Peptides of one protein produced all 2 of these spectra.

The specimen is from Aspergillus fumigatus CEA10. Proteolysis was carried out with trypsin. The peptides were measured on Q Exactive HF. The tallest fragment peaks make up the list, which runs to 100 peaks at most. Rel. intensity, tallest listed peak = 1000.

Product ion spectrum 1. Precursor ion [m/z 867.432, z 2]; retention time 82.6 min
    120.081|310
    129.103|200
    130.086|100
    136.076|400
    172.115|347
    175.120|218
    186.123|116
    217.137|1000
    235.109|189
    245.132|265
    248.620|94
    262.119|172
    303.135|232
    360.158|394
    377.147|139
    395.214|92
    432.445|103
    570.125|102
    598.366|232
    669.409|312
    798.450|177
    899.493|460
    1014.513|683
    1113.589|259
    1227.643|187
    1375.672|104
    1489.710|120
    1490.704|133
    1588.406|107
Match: MIDFNVDTEAGPAVVR
ID confidence: 0.99
Other contenders: none
Fragment ions: {"immonium F": 120.08, "y1": 175.12, "a2": 217.14, "b2": 245.13, "internal FN": 262.12, "b3": 360.16, "internal DFN": 377.15, "y6": 598.37, "y7": 669.41, "y8": 798.45, "y9": 899.49, "y10": 1014.51, "y11": 1113.59, "y12": 1227.64, "y14": 1489.71, "y14 iso1": 1490.70}

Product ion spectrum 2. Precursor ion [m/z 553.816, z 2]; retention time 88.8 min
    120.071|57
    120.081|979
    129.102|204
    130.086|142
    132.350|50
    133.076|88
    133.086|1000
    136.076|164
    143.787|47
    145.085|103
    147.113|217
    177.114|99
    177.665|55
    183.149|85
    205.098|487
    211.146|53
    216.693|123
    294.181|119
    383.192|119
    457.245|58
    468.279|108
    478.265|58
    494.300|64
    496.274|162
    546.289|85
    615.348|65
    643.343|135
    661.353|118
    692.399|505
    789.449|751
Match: FGLPPTSLFK
ID confidence: 0.99
Other contenders: none
Fragment ions: {"immonium F": 120.08, "y1-H2O": 129.10, "y1-NH3": 130.09, "y1": 147.11, "internal LP-CO": 183.15, "b2": 205.10, "internal LP": 211.15, "y2": 294.18, "internal PPTS": 383.19, "y4": 494.30, "internal PPTSL": 496.27, "internal PTSLF": 546.29, "internal PPTSLF": 643.34, "y6": 692.40, "y7": 789.45}

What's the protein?
Elongation of fatty acids protein (KXV57_003477, A0A8H4HZ22).

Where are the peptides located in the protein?
MIDFNVDTEAGPAVVR (1-16), FGLPPTSLFK (17-26).

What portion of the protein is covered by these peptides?
A total of 26 of 548 residues (5%).